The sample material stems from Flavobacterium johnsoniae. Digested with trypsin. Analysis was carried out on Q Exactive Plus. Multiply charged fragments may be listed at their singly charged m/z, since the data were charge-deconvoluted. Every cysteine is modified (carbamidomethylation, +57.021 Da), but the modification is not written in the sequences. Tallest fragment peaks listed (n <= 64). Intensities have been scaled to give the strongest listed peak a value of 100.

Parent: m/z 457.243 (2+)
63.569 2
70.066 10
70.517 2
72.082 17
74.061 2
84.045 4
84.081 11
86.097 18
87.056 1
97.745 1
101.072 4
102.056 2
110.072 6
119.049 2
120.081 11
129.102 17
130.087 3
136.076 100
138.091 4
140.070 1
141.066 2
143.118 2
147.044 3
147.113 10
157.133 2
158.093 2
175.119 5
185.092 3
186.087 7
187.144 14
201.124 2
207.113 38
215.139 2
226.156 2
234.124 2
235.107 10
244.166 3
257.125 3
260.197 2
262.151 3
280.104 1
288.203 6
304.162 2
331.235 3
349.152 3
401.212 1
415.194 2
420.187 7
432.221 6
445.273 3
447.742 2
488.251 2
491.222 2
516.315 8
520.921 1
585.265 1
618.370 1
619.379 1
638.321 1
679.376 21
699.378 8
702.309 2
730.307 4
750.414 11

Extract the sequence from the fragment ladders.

The precursor has m/z 457.243 and charge 2+, which gives a neutral mass of 912.471 Da.

y series, C-terminal end first, starting from the mass of water plus a proton (19.018):
y1 147.113: +128.095 = K
y2 260.197: +113.084 = L/I
y3 331.235: +71.038 = A
y4 445.273: +114.038 = N
y5 516.315: +71.042 = A
y6 679.376: +163.061 = Y
y7 750.414: +71.038 = A
Gap between the last y ion and the whole peptide (MH+): 163.06 = Y

YAYANAIK, calculated mass 912.471 Da, is the peptide that was matched. Telling L from I takes more than these masses.

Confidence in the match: 99%
Assigned peaks: 84.081 = imm K-NH3 | 86.097 = imm L/I | 87.056 = imm N | 129.102 = y1-H2O | 130.087 = y1-NH3 | 136.076 = imm Y | 147.113 = y1 | 158.093 = int AN-CO | 186.087 = int AN | 207.113 = a2 | 235.107 = b2 | 257.125 = int ANA | 260.197 = y2 | 331.235 = y3 | 349.152 = int YAN | 420.187 = int AYAN | 445.273 = y4 | 516.315 = y5 | 679.376 = y6 | 750.414 = y7